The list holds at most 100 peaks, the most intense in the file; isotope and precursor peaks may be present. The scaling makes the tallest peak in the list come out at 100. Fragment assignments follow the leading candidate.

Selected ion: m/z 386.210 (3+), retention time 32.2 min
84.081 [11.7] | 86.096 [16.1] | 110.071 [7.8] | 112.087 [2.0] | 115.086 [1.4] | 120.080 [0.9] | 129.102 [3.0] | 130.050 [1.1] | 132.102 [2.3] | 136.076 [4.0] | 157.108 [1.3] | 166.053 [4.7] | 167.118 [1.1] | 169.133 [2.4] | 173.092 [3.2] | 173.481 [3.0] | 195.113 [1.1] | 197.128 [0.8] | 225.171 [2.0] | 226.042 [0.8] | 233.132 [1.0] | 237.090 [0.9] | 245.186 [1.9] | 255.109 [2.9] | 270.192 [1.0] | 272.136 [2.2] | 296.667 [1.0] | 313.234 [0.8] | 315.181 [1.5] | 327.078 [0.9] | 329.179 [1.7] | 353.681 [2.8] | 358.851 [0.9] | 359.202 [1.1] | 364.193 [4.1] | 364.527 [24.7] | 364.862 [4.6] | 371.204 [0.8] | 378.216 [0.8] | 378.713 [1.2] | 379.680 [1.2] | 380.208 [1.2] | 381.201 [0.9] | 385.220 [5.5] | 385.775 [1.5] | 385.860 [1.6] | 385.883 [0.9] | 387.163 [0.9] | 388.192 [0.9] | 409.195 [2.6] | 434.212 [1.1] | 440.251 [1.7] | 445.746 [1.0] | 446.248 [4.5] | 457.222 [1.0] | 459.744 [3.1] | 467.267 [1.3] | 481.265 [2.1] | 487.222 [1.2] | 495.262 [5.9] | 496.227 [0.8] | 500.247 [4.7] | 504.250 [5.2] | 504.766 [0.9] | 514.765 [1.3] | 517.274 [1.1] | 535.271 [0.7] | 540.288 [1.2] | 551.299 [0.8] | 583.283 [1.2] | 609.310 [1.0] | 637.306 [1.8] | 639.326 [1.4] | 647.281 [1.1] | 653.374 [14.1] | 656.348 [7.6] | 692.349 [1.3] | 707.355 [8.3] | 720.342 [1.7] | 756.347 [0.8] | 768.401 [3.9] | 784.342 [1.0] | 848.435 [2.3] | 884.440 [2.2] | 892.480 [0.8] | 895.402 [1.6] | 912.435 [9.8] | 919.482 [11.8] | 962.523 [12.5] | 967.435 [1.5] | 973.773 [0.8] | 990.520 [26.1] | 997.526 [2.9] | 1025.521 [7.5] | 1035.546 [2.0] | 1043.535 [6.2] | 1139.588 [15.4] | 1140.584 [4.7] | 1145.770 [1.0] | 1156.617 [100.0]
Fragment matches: 132.102 is y(1) +L, 245.186 is y(2) +I, 653.374 is y(5) +DRH, 768.401 is y(6) +D, 514.765 is y(8)²⁺ +M(+15.99)I, 195.113 is b(3)²⁺ +KM(+15.99)I, 504.250 is b(4) +D, 388.192 is b(6)²⁺ +DR, 912.435 is b(7) +H, 1025.521 is b(8) +I, 440.251 is b(4)-CH4SO, 487.222 is b(4)-NH3, 379.680 is b(6)-NH3²⁺, 848.435 is b(7)-CH4SO, 895.402 is b(7)-NH3, 884.440 is a(7), 997.526 is a(8), 380.208 is prec-H2O³⁺, 1156.617 is prec, 84.081 is Imm-K-NH3, 86.096 is Imm-L/I, 110.071 is Imm-H, 112.087 is Imm-R-NH3
Peptide call: KM(+15.99)IDDRHIL (confident)
Modifications: oxidation on M2
Elemental formula: C49H85N15O15S
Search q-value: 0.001
Taxon: Homo sapiens
Neutral mass: 1155.608 Da
Stretches of unproven order: M2-I3, D5-R6

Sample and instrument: Derived from Homo sapiens. Experimental condition: run type: fraction series; strain: SK-N-MC expressing HLA-A*02:01; material: cells; health: Ewing sarcoma; treatment: untreated; extract: HLA class I peptides (bb7.2 immunoprecipitation); fraction: 8. The experiment did not involve protease digestion of the sample. Data acquired on Orbitrap Fusion.